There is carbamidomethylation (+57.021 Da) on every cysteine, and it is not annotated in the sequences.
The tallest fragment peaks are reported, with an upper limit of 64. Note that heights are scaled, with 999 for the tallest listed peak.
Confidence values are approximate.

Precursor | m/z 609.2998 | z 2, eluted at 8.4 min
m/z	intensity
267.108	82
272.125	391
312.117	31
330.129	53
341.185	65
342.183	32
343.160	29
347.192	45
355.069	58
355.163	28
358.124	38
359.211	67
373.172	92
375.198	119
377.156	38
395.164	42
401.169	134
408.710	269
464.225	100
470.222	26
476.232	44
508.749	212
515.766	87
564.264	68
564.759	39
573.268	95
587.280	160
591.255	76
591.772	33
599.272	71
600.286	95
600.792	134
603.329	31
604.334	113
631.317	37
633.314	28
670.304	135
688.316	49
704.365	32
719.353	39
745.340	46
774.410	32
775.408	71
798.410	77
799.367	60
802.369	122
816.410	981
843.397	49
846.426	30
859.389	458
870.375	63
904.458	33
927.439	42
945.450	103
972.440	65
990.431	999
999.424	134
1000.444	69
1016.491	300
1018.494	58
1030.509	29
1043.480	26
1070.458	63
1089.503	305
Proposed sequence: KVMGGGTPDEAR
Conf.: firm
Modified residues: none; Error: -1.6 ppm; Intensity explained: 40%; Order not shown by the fragments: P8-D9
Fragment assignments: b3-NH3 (342.183), b3 (359.211), y7^2 (373.172), y3 (375.198), y5 (587.280), p-H2O^2 (600.286), p-NH3^2 (600.792), a7 (603.329), b7 (631.317), y6-H2O (670.304), y6 (688.316), y7 (745.340), y8 (802.369), b9 (843.397), y9 (859.389), b10 (972.440), y10 (990.431), b11 (1043.480), y11 (1089.503)

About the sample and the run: The biological material was derived from Myxococcus xanthus. Sample conditions: material: cells; treatment: biotin 100 µM and cephalexin 35 µg/ml; time: 4 h; medium: 1% CTT liquid medium; extract: streptavidin enrichment of biotinylated proteins, on-bead tryptic digest. Protein digestion was performed with trypsin. The spectra come from Orbitrap Exploris 480, and fragmentation was by HCD.